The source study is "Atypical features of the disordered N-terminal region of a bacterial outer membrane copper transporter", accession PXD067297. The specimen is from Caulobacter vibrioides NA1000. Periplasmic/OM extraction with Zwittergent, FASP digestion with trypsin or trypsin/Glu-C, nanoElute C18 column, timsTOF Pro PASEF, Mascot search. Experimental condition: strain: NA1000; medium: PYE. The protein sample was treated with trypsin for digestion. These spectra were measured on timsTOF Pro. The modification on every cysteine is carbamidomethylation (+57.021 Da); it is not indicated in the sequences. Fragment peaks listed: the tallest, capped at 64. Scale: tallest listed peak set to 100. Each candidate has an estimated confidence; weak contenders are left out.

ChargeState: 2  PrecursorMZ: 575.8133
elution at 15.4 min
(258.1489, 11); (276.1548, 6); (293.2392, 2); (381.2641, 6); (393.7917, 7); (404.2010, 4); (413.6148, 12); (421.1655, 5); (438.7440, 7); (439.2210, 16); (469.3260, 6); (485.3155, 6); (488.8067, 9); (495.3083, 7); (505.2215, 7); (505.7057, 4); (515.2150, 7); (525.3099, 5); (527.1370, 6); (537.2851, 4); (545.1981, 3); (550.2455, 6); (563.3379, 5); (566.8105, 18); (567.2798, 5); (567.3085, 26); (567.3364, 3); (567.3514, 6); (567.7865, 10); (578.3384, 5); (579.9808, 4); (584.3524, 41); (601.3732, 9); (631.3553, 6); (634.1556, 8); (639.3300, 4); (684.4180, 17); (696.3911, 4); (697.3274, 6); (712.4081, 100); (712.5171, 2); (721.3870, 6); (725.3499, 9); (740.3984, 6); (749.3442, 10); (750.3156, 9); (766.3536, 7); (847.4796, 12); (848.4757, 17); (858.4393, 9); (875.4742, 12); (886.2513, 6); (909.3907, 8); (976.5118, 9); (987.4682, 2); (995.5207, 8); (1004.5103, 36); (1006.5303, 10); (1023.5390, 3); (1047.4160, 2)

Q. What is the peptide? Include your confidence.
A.
1. RLGVSAQYEK (confidence 99%)

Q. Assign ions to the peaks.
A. 276.1548 (y2 +EK), 439.2210 (y3 +Y), 567.2798 (y4 +Q), 725.3499 (y6 +SA), 584.3524 (b6), 712.4081 (b7 +Q), 875.4742 (b8 +Y), 1004.5103 (b9 +E), 258.1489 (y2-H2O), 550.2455 (y4-NH3), 404.2010 (y7-NH3²⁺), 976.5118 (y9-H2O), 495.3083 (b5-H2O), 858.4393 (b8-NH3), 684.4180 (a7), 847.4796 (a8), 566.8105 (parent-H2O²⁺), 567.3085 (parent-NH3²⁺)

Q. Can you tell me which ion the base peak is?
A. The ion observed at m/z 712.4081 is b7. It represents the first 7 residues (RLGVSAQ), charge 1+.

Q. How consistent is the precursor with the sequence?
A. Theoretical m/z = 575.8144, thus error = -1.9 ppm.